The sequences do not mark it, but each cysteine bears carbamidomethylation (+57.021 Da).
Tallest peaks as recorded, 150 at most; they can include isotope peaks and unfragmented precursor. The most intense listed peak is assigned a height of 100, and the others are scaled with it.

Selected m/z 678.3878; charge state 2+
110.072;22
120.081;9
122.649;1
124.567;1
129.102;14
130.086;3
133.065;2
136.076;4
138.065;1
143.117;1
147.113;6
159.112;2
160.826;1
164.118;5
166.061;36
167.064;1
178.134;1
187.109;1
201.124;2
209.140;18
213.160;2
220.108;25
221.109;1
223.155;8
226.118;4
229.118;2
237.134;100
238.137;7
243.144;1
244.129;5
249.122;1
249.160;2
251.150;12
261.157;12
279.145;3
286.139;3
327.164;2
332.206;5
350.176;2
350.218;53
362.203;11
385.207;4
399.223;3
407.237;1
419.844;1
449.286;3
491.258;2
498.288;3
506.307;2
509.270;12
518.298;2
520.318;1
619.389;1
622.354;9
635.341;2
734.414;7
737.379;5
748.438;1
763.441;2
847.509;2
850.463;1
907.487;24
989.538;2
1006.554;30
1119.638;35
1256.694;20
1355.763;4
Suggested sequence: VHLVGIDIFTNK
Chance of being right: 0.99
Mass error: +0.1 ppm; Intensity explained: 81%; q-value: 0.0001; Source protein: Eukaryotic translation initiation factor 5A-1 (eif5a, Q6NX89); Residues: 57-68
Fragment annotation: b(2) (237.134), b(3) (350.218), y(10) (1119.638), y(9) (1006.554), y(8) (907.487), H immonium (110.072), y(11) (1256.694), a(2) (209.140), y(1)-18 (129.102), y(4) (509.270), int(HL) (251.150), y(2) (261.157), y(3) (362.203), y(5) (622.354), F immonium (120.081), int(HL-28) (223.155), b(2) iso1 (238.137), b(7) (734.414), y(1) (147.113), y(6) (737.379), b(3)-18 (332.206), y(2)-17 (244.129), precursor (1355.763), int(VGID) (385.207), b(4) (449.286), int(GID) (286.139), int(GIDI) (399.223), y(1)-17 (130.086), y(4)-18 (491.258), int(ID-28) (201.124), b(8) (847.509), int(ID) (229.118), b(5) (506.307), y(9)-17 (989.538), int(LV) (213.160), b(6) (619.389), y(2)-18 (243.144), int(FT) (249.122), y(7) (850.463), int(HLVG) (407.237)

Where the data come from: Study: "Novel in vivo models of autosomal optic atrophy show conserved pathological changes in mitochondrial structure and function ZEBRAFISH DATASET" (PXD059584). Organism of origin: Danio rerio. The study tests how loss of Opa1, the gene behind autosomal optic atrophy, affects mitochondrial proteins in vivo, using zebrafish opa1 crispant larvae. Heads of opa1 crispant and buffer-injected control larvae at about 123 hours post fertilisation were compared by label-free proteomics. The sample: material: larval heads. The proteins had been digested by trypsin. The experiment used Q Exactive as its mass spectrometer. Fragment peaks have been charge-reduced to 1+ wherever their charge could be determined.